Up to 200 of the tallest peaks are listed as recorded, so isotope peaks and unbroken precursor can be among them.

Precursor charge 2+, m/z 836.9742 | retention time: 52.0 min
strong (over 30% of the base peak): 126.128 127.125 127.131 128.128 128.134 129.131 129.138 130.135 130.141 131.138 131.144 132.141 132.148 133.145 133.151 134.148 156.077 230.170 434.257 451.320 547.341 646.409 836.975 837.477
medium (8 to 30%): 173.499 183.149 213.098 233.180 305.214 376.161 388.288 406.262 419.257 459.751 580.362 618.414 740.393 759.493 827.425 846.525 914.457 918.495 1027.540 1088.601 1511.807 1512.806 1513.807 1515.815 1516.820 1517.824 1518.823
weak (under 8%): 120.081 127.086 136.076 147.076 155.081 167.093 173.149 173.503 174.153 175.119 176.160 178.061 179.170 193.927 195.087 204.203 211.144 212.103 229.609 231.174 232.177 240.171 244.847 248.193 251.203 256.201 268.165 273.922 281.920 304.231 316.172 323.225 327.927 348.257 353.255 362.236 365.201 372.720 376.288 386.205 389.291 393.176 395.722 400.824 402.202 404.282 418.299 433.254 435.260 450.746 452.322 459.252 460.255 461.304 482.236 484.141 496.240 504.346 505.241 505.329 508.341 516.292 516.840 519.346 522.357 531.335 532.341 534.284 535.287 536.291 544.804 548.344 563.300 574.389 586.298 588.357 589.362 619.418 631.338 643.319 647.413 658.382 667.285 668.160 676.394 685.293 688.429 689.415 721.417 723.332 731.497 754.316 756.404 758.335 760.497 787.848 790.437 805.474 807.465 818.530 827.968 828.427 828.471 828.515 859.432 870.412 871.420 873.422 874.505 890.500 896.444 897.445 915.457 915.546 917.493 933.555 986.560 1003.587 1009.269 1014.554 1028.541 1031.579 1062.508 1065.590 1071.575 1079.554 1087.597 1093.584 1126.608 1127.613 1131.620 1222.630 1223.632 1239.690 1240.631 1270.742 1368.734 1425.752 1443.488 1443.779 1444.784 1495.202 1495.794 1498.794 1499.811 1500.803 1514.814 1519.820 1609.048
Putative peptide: [TMTpro]-ELVLSSC[Carbamidomethyl]EK[TMTpro]
Match probability: 99%
Modified residues: a TMTpro tag on the N-terminus, carbamidomethylation on C7 and a TMTpro tag on K9
Formula: C60[13C]14H127N13[15N]4O23S
Precursor mass error: -1.4 ppm
Matched intensity: 74%
Bonds covered: 8 of 8
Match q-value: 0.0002
Measured neutral mass: 1671.934 Da
Residues the ladder does not order: none
Fragment ions:
126.128	tag reporter
127.125	tag reporter
127.131	tag reporter
128.128	tag reporter
128.134	tag reporter
129.131	tag reporter
129.138	tag reporter
130.135	tag reporter
130.141	tag reporter
131.138	tag reporter
131.144	tag reporter
132.141	tag reporter
132.148	tag reporter
133.145	tag reporter
133.151	tag reporter
134.148	tag reporter
305.214	cleaved tag
406.262	a1
434.257	b1
435.260	b1 13C
451.320	y1
452.322	y1 13C
519.346	a2
547.341	b2
548.344	b2 13C
580.362	y2
618.414	a3
619.418	a3 13C
646.409	b3
647.413	b3 13C
731.497	a4
740.393	y3
759.493	b4
760.497	b4 13C
818.530	a5
827.425	y4
827.968	prec-H2O++
828.427	y4 13C
828.471	prec-H2O++ 13C
828.515	b5-H2O
836.975	prec++
837.477	prec++ 13C
846.525	b5
896.444	y5-H2O
897.445	y5-H2O 13C
914.457	y5
915.457	y5 13C
915.546	b6-H2O
933.555	b6
1027.540	y6
1028.541	y6 13C
1065.590	a7
1093.584	b7
1126.608	y7
1127.613	y7 13C
1222.630	b8
1223.632	b8 13C
1239.690	y8

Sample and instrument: Derived from Rattus norvegicus. Sample details: material: whole brain. The protease used was trypsin. Spectra were recorded on Orbitrap Fusion using HCD fragmentation.